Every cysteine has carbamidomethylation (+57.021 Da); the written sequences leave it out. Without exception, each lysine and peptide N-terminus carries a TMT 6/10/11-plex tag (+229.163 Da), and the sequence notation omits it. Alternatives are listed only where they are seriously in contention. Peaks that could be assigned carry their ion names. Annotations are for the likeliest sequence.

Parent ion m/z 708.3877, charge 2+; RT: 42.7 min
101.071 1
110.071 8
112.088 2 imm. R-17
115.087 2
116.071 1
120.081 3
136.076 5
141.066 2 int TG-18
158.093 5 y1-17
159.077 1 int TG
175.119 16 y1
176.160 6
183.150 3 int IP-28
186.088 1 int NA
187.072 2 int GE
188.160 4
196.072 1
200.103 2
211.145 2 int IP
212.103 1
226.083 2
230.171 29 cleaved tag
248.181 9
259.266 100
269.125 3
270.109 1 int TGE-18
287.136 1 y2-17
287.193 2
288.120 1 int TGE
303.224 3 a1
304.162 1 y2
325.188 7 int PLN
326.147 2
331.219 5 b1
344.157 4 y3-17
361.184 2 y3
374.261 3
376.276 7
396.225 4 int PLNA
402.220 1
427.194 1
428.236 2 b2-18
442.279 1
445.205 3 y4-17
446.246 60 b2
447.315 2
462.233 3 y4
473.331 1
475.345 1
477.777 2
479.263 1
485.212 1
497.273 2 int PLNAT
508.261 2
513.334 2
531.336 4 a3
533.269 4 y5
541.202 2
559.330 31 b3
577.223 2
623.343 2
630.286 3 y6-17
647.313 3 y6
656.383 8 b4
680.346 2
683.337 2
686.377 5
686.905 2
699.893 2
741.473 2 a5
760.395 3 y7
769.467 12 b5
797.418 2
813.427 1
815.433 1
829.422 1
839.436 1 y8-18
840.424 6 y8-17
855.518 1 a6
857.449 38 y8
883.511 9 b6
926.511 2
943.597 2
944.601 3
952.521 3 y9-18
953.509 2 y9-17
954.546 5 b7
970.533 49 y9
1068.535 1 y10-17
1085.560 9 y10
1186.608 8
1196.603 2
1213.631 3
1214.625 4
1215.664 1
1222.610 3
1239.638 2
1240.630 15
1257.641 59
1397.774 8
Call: TDIPLNATGER, probability 0.99
Monoisotopic mass: 1414.7619 Da | Precursor error: -0.7 ppm | Matched intensity: 53% | Backbone bonds with an ion: 10 of 10 | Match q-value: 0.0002 | Protein's organism: Bacillus subtilis | Neutral mass: 1414.761 Da

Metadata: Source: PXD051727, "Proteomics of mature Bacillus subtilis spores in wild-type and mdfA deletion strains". The sample is from Bacillus subtilis PY79. Experimental condition: strain: PY79; material: mature spores; extract: high pH reversed-phase peptide fraction; fraction: 2. Protein digestion was performed with trypsin. The peptides were measured on Orbitrap Fusion.